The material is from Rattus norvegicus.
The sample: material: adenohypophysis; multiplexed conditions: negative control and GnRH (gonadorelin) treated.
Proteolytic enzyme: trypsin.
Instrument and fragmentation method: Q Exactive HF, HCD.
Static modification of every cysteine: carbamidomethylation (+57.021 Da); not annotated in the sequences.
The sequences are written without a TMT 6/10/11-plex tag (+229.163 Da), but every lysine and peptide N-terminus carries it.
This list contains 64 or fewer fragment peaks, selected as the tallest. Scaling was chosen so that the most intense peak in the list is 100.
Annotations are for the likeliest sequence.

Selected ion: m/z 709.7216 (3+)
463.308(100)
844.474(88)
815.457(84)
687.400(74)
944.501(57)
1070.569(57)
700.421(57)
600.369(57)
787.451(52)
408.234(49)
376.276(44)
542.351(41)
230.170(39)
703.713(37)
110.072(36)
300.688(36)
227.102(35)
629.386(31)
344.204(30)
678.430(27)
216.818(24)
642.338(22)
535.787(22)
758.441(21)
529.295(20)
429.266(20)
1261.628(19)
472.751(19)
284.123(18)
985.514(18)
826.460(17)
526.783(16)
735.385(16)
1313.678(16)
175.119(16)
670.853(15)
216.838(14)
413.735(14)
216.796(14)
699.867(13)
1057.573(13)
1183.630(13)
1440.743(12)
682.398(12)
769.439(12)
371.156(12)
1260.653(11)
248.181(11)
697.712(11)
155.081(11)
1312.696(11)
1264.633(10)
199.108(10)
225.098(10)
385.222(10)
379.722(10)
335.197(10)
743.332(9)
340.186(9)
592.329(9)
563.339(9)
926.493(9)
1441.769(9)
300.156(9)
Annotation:
110.072 → immonium H
155.081 → internal GP
199.108 → internal PE-CO
225.098 → internal SH
227.102 → internal PE
230.170 → whole tag
284.123 → internal GPE
300.156 → internal LEG
300.688 → y3++
335.197 → y4-H2O++
340.186 → internal PEL
344.204 → y4++
371.156 → internal SGPE
376.276 → y1
379.722 → y5++
408.234 → y6++
429.266 → b3
463.308 → y2
472.751 → y7++
529.295 → y8++
542.351 → b4
600.369 → y3
629.386 → b5
642.338 → y10++
670.853 → y11++
687.400 → y4
700.421 → b6
703.713 → prec-H2O+++
758.441 → y5
769.439 → b7-H2O
787.451 → b7
815.457 → y6
826.460 → b8-H2O
844.474 → b8
926.493 → y7-H2O
944.501 → y7
1070.569 → b10
1312.696 → b12
1440.743 → b14
Top hit: AGAISASGPELEGASHSK [0.99]
Molecular formula: C85[13C]8H153N23[15N]2O31; Calculated mass: 2126.1373 Da; Precursor mass error: +2.6 ppm; Bond coverage: 14 of 17; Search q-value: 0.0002; From protein: AHNAK nucleoprotein (Ahnak, A0ABK0LFP9); Residues: 263-280; Taxon: Rattus norvegicus; Measured neutral mass: 2126.143 Da; Order not fixed by the main ion series: A1-A3, P9-E10